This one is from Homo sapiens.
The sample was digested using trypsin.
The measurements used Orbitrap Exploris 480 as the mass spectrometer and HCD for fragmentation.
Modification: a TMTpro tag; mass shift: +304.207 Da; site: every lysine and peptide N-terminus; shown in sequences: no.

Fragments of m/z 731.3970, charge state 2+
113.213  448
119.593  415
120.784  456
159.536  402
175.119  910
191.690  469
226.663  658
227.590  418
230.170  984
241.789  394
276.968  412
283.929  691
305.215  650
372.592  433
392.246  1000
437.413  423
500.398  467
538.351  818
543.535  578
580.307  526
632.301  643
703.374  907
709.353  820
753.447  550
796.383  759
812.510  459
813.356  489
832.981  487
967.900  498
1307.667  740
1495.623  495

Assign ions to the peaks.
538.351 = y(2) +SK; 753.447 = y(4) +SQ; 392.246 = b(1) +S; 580.307 = b(3) +MG; 709.353 = b(4) +E; 796.383 = b(5) +S; 305.215 = cleaved tag

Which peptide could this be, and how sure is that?
SMGESQSK (very high, 98%)

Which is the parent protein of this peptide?
Zinc fingers and homeoboxes protein 2 (ZHX2, Q9Y6X8), residues 65 to 72.

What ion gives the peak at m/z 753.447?
Ion y(4) is the peak at m/z 753.447: the last 4 residues (SQSK), charge 1+.

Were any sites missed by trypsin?
Count: 0.

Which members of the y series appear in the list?
y2 and y4.